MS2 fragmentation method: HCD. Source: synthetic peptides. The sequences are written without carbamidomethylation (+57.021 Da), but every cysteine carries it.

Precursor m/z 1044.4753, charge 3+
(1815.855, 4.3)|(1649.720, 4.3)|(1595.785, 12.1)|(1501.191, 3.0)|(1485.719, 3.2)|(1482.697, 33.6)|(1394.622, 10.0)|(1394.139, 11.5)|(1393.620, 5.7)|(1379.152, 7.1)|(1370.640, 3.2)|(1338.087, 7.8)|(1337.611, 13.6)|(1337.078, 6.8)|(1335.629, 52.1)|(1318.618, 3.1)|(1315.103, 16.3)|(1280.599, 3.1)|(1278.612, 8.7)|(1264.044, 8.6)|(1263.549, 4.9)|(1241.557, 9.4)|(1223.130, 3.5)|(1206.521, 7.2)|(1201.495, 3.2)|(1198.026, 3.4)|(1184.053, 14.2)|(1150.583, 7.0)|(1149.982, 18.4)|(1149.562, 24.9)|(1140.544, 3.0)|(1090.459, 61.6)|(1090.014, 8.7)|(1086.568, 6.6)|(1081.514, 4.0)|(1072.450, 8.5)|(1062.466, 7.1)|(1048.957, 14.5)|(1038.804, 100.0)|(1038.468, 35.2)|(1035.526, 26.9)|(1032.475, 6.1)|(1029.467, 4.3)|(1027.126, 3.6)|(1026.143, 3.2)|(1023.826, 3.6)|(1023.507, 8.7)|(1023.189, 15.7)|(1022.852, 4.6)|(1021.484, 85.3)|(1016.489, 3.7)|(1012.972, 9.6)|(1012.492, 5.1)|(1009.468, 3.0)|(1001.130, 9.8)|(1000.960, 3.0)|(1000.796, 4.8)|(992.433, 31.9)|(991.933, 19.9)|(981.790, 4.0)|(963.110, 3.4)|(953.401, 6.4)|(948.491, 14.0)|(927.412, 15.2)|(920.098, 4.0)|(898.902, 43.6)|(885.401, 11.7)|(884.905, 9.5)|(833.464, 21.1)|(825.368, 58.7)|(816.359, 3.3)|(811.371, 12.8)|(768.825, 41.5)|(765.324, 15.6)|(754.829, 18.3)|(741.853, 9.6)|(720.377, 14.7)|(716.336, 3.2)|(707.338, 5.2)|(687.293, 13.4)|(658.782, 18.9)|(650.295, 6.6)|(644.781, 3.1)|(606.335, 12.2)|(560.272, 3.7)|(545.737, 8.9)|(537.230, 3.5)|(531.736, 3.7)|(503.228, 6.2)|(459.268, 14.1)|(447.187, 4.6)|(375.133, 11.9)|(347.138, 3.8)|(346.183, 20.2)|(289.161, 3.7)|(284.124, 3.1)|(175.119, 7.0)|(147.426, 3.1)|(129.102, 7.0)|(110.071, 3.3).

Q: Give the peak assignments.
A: p-17^3 (1038.804), y18^2 (1021.484), b10 (1090.459), b15^2 (825.368), y12 (1335.629), b16^2 (898.902), b14^2 (768.825), p-18^3 (1038.468), y13 (1482.697), b18^2+i (992.433), y9 (1035.526), y10 (1149.562), y7 (833.464), y3 (346.183), b18^2 (991.933), b12^2 (658.782), b21^2 (1149.982), y23^2 (1315.103), b7 (765.324), b17^2 (927.412), y6 (720.377), b19^2 (1048.957), y21^2 (1184.053), y4 (459.268), y8 (948.491), b13^2 (687.293), y5 (606.335), y14 (1595.785), b4 (375.133), y27^3+i (1001.130), y18-17^2 (1012.972), y13^2 (741.853), y22^2 (1241.557), b10^2 (545.737), y11 (1278.612), y19^2 (1090.014), b23^2+i (1264.044), b10-18 (1072.450), b22^2 (1206.521), y24^2 (1379.152), a10 (1062.466), y1 (175.119), b24^2 (1337.078), b6 (650.295), b9 (953.401), b5 (503.228), b25^2 (1393.620), PEGYLF internal (707.338), b23^2 (1263.549), y27^3 (1000.796), PEGY internal (447.187), y16 (1815.855), b15 (1649.720), y26^3 (981.790), a4 (347.138), PEGYL internal (560.272), y2 (289.161), b15-18^2 (816.359), H immonium (110.071), y24-17^2 (1370.640), PEG internal (284.124), y20^2 (1140.544)

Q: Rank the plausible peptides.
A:
1) MGGEKFDSTHPEGYLFGENSDLNFLGNR (almost certain, 99%)